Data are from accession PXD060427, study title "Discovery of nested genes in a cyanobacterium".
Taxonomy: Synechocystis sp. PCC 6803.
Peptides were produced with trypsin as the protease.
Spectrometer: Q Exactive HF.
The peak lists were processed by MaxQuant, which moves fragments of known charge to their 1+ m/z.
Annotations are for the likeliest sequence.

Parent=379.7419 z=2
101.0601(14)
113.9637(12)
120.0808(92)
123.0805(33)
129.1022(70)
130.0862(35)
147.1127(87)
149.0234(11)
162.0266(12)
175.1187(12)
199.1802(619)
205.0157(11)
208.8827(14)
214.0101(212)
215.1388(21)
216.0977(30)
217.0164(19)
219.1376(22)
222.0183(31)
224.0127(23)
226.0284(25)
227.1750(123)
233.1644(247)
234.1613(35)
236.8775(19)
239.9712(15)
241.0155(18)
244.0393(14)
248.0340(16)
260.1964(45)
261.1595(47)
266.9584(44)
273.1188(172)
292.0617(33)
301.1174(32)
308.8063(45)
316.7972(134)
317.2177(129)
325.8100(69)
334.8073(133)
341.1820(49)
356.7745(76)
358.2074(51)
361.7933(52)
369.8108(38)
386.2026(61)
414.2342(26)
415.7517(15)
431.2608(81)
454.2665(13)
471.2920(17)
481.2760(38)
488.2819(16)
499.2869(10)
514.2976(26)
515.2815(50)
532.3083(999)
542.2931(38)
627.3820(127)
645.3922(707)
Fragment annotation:
* 147.1127 = y1
* 260.1964 = y2
* 317.2177 = y3
* 431.2608 = y4
* 532.3083 = y5
* 645.3922 = y6
* 227.1750 = b2
* 499.2869 = b5
* 129.1022 = y1-H2O
* 130.0862 = y1-NH3
* 414.2342 = y4-NH3
* 514.2976 = y5-H2O
* 515.2815 = y5-NH3
* 627.3820 = y6-H2O
* 481.2760 = b5-H2O
* 199.1802 = a2
* 471.2920 = a5
* 215.1388 = internal LT
* 216.0977 = internal TN
* 273.1188 = internal TNG
* 386.2026 = internal LTNG
Top hit: ILTNGLK
Chance of being right: 99%
Formula: C34H63N9O10; Error: -0.7 ppm; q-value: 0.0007; From protein: Slr1870 protein (slr1870, P73622); Organism: Synechocystis sp.; Order taken from the database: none